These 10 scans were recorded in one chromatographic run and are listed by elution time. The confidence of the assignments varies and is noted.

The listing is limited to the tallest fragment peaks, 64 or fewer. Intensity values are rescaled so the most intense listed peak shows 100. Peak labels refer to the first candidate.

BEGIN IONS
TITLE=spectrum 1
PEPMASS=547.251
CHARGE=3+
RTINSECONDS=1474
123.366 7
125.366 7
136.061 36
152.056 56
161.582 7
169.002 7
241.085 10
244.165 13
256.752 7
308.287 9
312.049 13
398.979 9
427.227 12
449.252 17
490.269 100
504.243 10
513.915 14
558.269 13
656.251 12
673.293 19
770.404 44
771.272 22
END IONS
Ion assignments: 244.165 is y_2, 427.227 is y_4-H3PO4, 558.269 is b_10 2+, 656.251 is y_5, 673.293 is y_6-H3PO4, 770.404 is b_7, 771.272 is y_6
Putative peptide: KKAEPSEVDMNS(+79.97)PK (strong, 90%)
Share of listed intensity explained: 31% | Taxon: Homo sapiens

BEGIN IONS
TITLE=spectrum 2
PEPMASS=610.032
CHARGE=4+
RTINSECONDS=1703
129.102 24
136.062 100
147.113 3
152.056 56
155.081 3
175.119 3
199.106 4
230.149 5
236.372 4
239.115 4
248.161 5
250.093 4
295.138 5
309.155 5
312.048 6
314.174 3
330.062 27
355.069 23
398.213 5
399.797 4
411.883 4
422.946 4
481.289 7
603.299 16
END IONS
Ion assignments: 129.102 is y_1-H2O, 147.113 is y_1, 230.149 is b_2, 248.161 is y_2, 314.174 is b_6 2+, 603.299 is y_5
Putative peptide: TKPTQAAGPSS(+79.97)PQKPPT(+79.97)PEETK (very weak, 35%); TKPTQAAGPS(+79.97)SPQKPPT(+79.97)PEETK (very weak, 10%); TKPTQAAGPS(+79.97)S(+79.97)PQKPPTPEETK (very weak, 5%)
The site of the modification is ambiguous.

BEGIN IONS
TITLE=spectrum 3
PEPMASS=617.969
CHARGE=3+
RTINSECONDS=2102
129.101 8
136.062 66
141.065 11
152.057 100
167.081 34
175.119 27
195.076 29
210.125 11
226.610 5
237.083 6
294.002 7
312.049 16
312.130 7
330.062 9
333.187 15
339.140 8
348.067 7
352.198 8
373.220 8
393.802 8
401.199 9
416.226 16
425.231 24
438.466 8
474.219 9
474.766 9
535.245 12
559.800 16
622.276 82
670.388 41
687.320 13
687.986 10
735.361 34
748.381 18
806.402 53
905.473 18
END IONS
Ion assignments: 175.119 is y_1, 333.187 is y_3, 425.231 is b_8-H3PO4 2+, 474.219 is b_8 2+, 474.766 is b_9-H3PO4 2+, 535.245 is y_5, 622.276 is y_6, 735.361 is y_7, 806.402 is y_8, 905.473 is y_9
Putative peptide: VTRS(+79.97)PPTQVAISSDSAR (moderate, 70%); VT(+79.97)RSPPTQVAISSDSAR (very weak, 10%); VTRSPPT(+79.97)QVAISSDSAR (very weak, 10%)
The site of the modification is ambiguous.
Taxon: Homo sapiens

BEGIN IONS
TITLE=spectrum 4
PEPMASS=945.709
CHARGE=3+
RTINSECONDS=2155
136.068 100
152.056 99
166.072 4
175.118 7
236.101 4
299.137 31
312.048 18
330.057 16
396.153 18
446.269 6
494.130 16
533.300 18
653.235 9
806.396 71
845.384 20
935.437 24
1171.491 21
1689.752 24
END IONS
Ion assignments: 175.118 is y_1, 299.137 is a_2, 396.153 is b_3-H3PO4, 446.269 is y_4, 494.130 is b_3, 533.300 is y_5, 653.235 is b_5-H3PO4, 806.396 is y_8, 845.384 is y_16 2+, 935.437 is y_9, 1171.491 is y_21 2+, 1689.752 is y_16
Putative peptide: YYS(+79.97)PC(+57.02)EEHPAETNQNEGSESGTIR (strong, 90%)
Share of listed intensity explained: 53% | Taxon: Homo sapiens

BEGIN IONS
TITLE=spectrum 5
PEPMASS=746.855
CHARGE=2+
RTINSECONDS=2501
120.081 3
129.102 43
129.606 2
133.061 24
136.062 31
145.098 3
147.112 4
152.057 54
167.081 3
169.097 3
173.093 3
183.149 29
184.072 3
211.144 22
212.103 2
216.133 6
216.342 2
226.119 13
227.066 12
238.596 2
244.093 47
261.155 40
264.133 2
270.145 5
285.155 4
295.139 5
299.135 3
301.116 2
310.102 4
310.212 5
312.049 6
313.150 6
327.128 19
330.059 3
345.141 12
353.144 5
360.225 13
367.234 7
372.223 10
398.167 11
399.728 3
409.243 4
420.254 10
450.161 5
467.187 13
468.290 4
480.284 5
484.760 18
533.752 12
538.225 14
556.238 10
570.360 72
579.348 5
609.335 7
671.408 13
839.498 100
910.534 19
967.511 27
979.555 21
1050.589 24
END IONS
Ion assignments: 129.102 is y_1-H2O, 145.098 is internal TA-CO, 147.112 is y_1, 169.097 is internal AP, 173.093 is internal TA, 183.149 is internal PL-CO, 211.144 is internal PL, 227.066 is b_2-NH3, 244.093 is b_2, 261.155 is y_2, 270.145 is internal PAT, 310.212 is internal PLV, 327.128 is b_3-H2O, 345.141 is b_3, 360.225 is y_3, 398.167 is b_4-H2O, 420.254 is y_8 2+, 480.284 is internal PATPL, 556.238 is b_6-H3PO4, 570.360 is y_5, 579.348 is internal PATPLV, 671.408 is y_6, 839.498 is y_8, 910.534 is y_9, 979.555 is y_10-H3PO4, 1050.589 is y_11-H3PO4
Putative peptide: DQTAS(+79.97)APATPLVNK (very strong, 99%)
Share of listed intensity explained: 64% | Taxon: Homo sapiens

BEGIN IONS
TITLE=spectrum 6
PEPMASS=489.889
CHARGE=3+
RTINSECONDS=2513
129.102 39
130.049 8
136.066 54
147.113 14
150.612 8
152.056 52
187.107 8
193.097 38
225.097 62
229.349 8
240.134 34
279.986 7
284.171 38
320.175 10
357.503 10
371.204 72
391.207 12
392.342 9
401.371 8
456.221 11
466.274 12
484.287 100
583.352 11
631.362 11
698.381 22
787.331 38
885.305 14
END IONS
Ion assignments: 129.102 is y_1-H2O, 147.113 is y_1, 225.097 is internal SH, 240.134 is b_2, 284.171 is y_2, 371.204 is y_3, 456.221 is b_4-H3PO4, 466.274 is y_4-H2O, 484.287 is y_4, 583.352 is y_5, 698.381 is y_6, 787.331 is b_7-H3PO4, 885.305 is b_7
Putative peptide: (-17.03)-QKS(+79.97)FSEDVISHK (weak, 50%); (-17.03)-QKSFS(+79.97)EDVISHK (weak, 50%)
The site of the modification is ambiguous.
Taxon: Homo sapiens

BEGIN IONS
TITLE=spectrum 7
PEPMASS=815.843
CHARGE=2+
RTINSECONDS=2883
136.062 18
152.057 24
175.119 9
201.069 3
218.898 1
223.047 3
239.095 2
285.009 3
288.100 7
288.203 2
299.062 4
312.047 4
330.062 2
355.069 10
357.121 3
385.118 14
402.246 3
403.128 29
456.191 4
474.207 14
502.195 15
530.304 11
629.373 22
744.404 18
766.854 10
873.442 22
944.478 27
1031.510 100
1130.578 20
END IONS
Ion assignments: 175.119 is y_1, 201.069 is b_2-H3PO4, 288.100 is b_3-H3PO4, 288.203 is y_2, 402.246 is y_3, 403.128 is b_4-H3PO4, 502.195 is b_5-H3PO4, 530.304 is y_4, 629.373 is y_5, 744.404 is y_6, 766.854 is p-H3PO4 2+, 873.442 is y_7, 944.478 is y_8, 1031.510 is y_9, 1130.578 is y_10
Putative peptide: S(+79.97)MSDVSAEDVQNLR (weak, 60%); SMS(+79.97)DVSAEDVQNLR (weak, 40%)
The site of the modification is ambiguous.
Taxon: Homo sapiens

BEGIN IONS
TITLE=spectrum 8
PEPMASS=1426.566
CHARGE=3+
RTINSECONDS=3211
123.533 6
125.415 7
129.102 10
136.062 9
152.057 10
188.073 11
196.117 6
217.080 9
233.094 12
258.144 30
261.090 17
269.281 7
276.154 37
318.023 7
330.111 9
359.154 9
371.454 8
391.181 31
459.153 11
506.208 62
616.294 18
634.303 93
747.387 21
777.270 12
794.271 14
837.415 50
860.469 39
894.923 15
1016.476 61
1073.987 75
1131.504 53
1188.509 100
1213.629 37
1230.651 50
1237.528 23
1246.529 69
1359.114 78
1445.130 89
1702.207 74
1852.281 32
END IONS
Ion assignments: 129.102 is y_1-H2O, 217.080 is internal ES, 233.094 is a_2, 258.144 is y_2-H2O, 261.090 is b_2, 276.154 is y_2, 330.111 is b_3-H2O, 359.154 is internal KDD, 391.181 is y_3, 459.153 is b_4-H2O, 506.208 is y_4, 616.294 is y_5-H2O, 634.303 is y_5, 747.387 is y_6, 777.270 is b_8, 837.415 is y_14 2+, 860.469 is y_7, 894.923 is y_15 2+, 1016.476 is y_17 2+, 1073.987 is y_18 2+, 1131.504 is y_19 2+, 1213.629 is y_10-NH3, 1230.651 is y_10, 1237.528 is y_21-H2O 2+, 1246.529 is y_21 2+, 1702.207 is y_30-H3PO4 2+, 1852.281 is y_34-H3PO4 2+
Putative peptide: MESEGGADDS(+79.97)AEEGDLLDDDDNEDRGDDQLELIKDDEK (strong, 90%)
Share of listed intensity explained: 73% | Taxon: Homo sapiens

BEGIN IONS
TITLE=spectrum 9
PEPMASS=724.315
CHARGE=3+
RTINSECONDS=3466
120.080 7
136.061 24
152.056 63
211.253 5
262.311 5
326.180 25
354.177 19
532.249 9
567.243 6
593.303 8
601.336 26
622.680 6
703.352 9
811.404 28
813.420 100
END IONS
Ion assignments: 120.080 is imm(F), 354.177 is b_5-H3PO4, 593.303 is internal PSTAHV, 601.336 is y_6, 703.352 is y_14 2+, 811.404 is y_16-H3PO4 2+, 813.420 is y_8
Putative peptide: GS(+79.97)GGLFS(+79.97)PSTAHVPDGALGQR (weak, 50%); GS(+79.97)GGLFSPS(+79.97)TAHVPDGALGQR (very weak, 5%)
The site of the modification is ambiguous.

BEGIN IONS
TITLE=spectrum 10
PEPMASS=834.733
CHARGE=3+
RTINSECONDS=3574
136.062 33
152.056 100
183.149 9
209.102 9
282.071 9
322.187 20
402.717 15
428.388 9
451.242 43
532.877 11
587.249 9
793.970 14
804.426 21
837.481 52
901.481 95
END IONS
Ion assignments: 209.102 is b_2, 322.187 is b_3, 402.717 is b_8 2+, 451.242 is y_9 2+, 804.426 is b_8, 837.481 is y_9-CH4SO, 901.481 is y_9
Putative peptide: AHLPLGQSNSC(+57.02)GS(+79.97)VLPPSLAAM(+15.99)AK (very weak, 25%); AHLPLGQS(+79.97)NSC(+57.02)GSVLPPSLAAM(+15.99)AK (very weak, 20%); AHLPLGQSNS(+79.97)C(+57.02)GSVLPPSLAAM(+15.99)AK (very weak, 15%)
The site of the modification is ambiguous.

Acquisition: This sample is of Homo sapiens origin. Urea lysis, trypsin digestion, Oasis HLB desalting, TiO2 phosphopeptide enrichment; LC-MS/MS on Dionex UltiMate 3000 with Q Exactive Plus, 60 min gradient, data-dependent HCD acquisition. Sample details: material: cancer cell line. Digested with trypsin. Instrument used: Q Exactive Plus.